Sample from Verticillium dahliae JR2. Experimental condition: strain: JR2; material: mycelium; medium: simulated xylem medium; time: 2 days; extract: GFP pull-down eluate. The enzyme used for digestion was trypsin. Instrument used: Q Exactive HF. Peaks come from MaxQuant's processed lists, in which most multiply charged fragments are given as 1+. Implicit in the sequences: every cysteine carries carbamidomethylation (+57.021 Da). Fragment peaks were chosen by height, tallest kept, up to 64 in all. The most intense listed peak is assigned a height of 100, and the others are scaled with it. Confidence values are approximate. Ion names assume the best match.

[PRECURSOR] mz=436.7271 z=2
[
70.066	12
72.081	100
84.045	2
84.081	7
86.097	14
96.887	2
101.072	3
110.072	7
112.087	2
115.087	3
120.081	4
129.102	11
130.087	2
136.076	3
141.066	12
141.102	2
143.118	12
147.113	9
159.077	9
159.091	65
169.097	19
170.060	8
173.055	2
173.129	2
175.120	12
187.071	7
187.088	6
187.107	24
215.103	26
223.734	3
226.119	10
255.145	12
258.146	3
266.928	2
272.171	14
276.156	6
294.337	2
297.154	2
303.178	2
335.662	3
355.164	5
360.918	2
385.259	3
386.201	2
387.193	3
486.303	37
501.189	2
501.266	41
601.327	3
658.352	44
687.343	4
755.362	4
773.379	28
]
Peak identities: y1 175.120, y2 272.171, y3 385.259, y4 486.303, y5 601.327, y6 658.352, y7 773.379, y7++ 387.193, b2 215.103, y2-NH3 255.145, y7-H2O 755.362, a2 187.107, int. DG 173.055, immonium P 70.066, immonium V 72.081, immonium L/I 86.097, immonium R-NH3 112.087
Hits:
- VDGDTLPR: 99%
PTMs: none; Molecular formula: C36H61N11O14; Backbone bonds with an ion: 7 of 7; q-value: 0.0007; Protein's organism: Verticillium dahliae